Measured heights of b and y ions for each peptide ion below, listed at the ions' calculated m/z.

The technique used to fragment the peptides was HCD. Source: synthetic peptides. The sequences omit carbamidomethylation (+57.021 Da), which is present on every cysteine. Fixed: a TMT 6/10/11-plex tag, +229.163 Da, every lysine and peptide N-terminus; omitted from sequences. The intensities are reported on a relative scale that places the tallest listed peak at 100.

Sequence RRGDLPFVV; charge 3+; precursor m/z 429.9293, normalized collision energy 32
(118.086 17) y1
(217.155 5) y2
(271.690 7) b2 2+
(357.714 26) b4 2+
(414.256 16) b5 2+
(462.782 16) b6 2+
(536.317 100) b7 2+
(585.851 14) b8 2+
(714.421 1) b4
(1071.626 1) b7

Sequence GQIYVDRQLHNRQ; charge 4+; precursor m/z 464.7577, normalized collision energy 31
(147.076 1) y1
(277.643 5) y4 2+
(287.192 10) b1
(303.178 2) y2
(317.846 7) y7 3+
(334.185 1) y5 2+
(389.211 4) y9 3+
(415.250 100) b2
(417.220 16) y3
(443.565 10) y10 3+
(476.265 18) y7 2+
(481.260 2) y11 3+
(518.618 1) b11 3+
(528.334 47) b3
(531.301 3) b7 2+
(533.779 25) y8 2+
(554.279 8) y4
(583.313 66) y9 2+
(595.330 6) b8 2+
(651.872 6) b9 2+
(664.845 45) y10 2+
(667.363 2) y5
(691.398 5) b4
(721.387 3) y11 2+
(795.422 1) y6
(905.493 1) b6

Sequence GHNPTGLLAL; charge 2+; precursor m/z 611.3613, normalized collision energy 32
(132.102 8) y1
(203.139 6) y2
(316.223 2) y3
(368.701 11) b5 2+
(397.211 87) b6 2+
(424.251 5) b2
(453.753 100) b7 2+
(510.295 28) b8 2+
(538.294 17) b3
(545.814 14) b9 2+
(684.429 1) y7
(736.394 2) b5
(793.415 6) b6
(906.500 9) b7
(1019.584 2) b8

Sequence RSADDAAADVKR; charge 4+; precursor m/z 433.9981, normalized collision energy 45
(175.119 44) y1
(193.639 13) b1 2+
(237.155 7) b2 2+
(266.692 1) y2 2+
(273.175 2) y5 3+
(316.226 34) y3 2+
(330.187 40) b4 2+
(373.740 2) y4 2+
(387.701 100) b5 2+
(409.258 6) y5 2+
(423.219 21) b6 2+
(444.777 3) y6 2+
(458.738 16) b7 2+
(480.295 11) y7 2+
(494.256 5) b8 2+
(537.809 4) y8 2+
(544.340 2) b3
(551.770 13) b9 2+
(659.367 6) b4
(774.394 15) b5
(845.431 5) b6
(916.469 3) b7
(1102.533 3) b9

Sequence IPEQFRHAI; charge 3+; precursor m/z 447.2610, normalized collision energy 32
(132.102 19) y1
(203.139 15) y2
(322.187 3) y5 2+
(340.198 6) y3
(343.254 100) b1
(386.217 2) y6 2+
(440.307 1) b2
(496.299 10) y4
(499.264 9) y8 2+
(500.793 88) b6 2+
(569.322 85) b7 2+
(604.841 25) b8 2+
(643.367 20) y5
(697.408 6) b4
(771.426 9) y6
(844.477 2) b5
(900.469 2) y7
(997.521 2) y8
(1000.578 2) b6

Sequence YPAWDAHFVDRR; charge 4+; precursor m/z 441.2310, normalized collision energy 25
(166.114 9) y2 2+
(175.119 6) y1
(277.152 5) y6 3+
(300.831 12) y7 3+
(331.220 13) y2
(339.174 5) y8 3+
(346.696 6) y5 2+
(393.234 71) b1
(401.200 11) y9 3+
(415.225 15) y6 2+
(450.744 49) y7 2+
(457.230 2) y11 3+
(490.286 3) b2
(508.257 100) y8 2+
(535.766 2) b7 2+
(561.323 78) b3
(601.297 79) y9 2+
(636.815 11) y10 2+
(692.384 1) y5
(716.348 3) b10 2+
(747.403 3) b4
(862.430 8) b5
(933.467 2) b6

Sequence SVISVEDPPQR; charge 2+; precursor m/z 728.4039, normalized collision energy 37
(175.119 8) y1
(303.178 1) y2
(317.202 10) b1
(400.230 3) y3
(416.271 17) b2
(497.283 100) y4
(529.355 12) b3
(616.387 12) b4
(715.455 4) b5
(844.498 5) b6
(959.525 29) b7